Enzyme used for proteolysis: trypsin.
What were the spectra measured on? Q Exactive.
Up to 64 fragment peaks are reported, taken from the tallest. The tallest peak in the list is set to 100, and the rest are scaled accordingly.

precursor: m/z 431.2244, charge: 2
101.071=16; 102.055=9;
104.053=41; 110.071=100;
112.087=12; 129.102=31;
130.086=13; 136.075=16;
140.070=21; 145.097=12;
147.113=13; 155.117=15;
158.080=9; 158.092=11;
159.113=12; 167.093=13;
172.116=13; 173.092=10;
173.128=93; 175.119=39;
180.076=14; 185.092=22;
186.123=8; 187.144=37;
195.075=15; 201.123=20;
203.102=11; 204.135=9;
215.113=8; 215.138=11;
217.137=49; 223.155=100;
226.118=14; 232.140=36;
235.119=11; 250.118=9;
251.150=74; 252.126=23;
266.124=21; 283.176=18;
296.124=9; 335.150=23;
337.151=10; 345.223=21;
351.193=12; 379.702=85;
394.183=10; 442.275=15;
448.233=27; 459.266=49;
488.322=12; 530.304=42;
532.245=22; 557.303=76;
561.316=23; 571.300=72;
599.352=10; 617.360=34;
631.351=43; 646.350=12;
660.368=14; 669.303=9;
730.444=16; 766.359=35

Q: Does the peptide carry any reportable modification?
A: No.

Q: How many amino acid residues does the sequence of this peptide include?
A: Length: 8 residues.

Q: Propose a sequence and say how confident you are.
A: ETTANIGR
P(correct): 99%
Runners-up: none

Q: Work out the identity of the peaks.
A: 102.055 [a1], 112.087 [imm. R-NH3], 158.092 [y1-NH3], 175.119 [y1], 203.102 [a2], 215.113 [y2-NH3], 232.140 [y2], 345.223 [y3], 459.266 [y4], 530.304 [y5], 631.351 [y6]